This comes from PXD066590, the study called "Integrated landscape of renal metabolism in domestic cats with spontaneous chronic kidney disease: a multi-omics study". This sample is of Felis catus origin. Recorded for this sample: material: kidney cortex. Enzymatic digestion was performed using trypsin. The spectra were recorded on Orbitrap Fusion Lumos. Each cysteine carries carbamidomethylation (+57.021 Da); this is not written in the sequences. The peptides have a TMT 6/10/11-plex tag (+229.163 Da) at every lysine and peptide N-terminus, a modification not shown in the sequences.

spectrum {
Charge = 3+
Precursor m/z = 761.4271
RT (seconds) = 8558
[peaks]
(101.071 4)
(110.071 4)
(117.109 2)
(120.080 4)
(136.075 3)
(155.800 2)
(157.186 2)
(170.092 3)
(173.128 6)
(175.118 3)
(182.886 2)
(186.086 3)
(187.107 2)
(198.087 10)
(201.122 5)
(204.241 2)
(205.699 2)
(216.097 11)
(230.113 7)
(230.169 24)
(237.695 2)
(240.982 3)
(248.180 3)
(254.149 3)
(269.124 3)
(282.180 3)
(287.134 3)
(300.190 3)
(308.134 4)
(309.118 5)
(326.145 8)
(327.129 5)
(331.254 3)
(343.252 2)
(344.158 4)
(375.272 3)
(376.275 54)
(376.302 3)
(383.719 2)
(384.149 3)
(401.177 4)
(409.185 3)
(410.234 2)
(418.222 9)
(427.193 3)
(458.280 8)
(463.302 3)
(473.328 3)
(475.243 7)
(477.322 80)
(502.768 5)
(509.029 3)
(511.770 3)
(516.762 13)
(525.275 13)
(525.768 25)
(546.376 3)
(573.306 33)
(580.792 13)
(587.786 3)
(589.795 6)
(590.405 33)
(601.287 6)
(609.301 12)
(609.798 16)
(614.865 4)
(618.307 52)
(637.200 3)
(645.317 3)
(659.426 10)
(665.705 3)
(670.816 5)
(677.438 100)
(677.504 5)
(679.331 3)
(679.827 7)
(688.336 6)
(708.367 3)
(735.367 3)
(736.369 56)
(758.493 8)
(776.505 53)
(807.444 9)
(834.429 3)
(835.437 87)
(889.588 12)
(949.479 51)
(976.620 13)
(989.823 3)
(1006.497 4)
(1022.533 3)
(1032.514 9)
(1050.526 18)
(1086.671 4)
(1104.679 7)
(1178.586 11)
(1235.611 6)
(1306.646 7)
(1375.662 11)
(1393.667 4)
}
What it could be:
1. LDDYVNTQGASLVSLTK - 0.99
Mods: only the fixed ones
Molecular formula: C95[13C]8H170N22[15N]2O33
Mass error: +1.0 ppm
Intensity explained: 71%
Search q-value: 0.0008
Source protein: Plasminogen (PLG, A0ABI7ZLQ3)
Species: Felis catus
Neutral mass: 2281.259 Da
Stretches of unproven order: none
Marked peaks: 101.071 -> immonium Q; 136.075 -> immonium Y; 173.128 -> int. SL-CO; 186.086 -> int. QG; 187.107 -> int. VS; 198.087 -> int. NT-H2O; 201.122 -> int. SL; 216.097 -> int. NT; 230.113 -> int. TQ; 230.169 -> intact tag; 269.124 -> int. TQG-H2O; 282.180 -> int. SLV-H2O; 287.134 -> int. TQG; 300.190 -> int. SLV; 326.145 -> int. NTQ-H2O; 343.252 -> b1; 344.158 -> int. NTQ; 376.275 -> y1; 401.177 -> int. NTQG; 458.280 -> b2; 477.322 -> y2; 573.306 -> b3; 590.405 -> y3; 659.426 -> y4-H2O; 677.438 -> y4; 736.369 -> b4; 758.493 -> y5-H2O; 776.505 -> y5; 807.444 -> a5; 835.437 -> b5; 889.588 -> y6; 949.479 -> b6; 976.620 -> y7; 1022.533 -> a7; 1032.514 -> b7-H2O; 1050.526 -> b7; 1086.671 -> y9-H2O; 1104.679 -> y9; 1178.586 -> b8; 1235.611 -> b9; 1306.646 -> b10; 1375.662 -> b11-H2O; 1393.667 -> b11